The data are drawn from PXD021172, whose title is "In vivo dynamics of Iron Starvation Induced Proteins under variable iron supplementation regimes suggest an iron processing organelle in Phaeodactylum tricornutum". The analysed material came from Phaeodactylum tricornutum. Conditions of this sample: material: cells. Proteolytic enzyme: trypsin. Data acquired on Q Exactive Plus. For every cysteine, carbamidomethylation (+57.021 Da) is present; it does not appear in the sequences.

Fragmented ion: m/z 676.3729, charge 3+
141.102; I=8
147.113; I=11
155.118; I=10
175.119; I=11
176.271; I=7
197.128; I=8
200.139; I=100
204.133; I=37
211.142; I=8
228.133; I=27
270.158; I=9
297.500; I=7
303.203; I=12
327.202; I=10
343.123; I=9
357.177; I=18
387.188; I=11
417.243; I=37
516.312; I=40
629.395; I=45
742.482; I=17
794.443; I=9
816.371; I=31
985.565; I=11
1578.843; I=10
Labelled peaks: 147.11 = y1, 204.13 = y2, 303.20 = y3, 417.24 = y4, 516.31 = y5, 629.40 = y6, 742.48 = y7, 985.57 = y9, 228.13 = b2, 816.37 = b8, 200.14 = a2, 327.20 = internal LVN, 357.18 = internal LNE, 387.19 = internal DTGL
Candidate: NISDTGLDILNELLVNVGK (99%)
Mods: none
Elemental formula: C88H151N23O31
Intensity explained: 81%
Backbone bonds with an ion: 10 of 18
Species: Phaeodactylum tricornutum
Measured neutral mass: 2026.097 Da
Residues the ladder does not order: N1-I2, S3-D8, N11-E12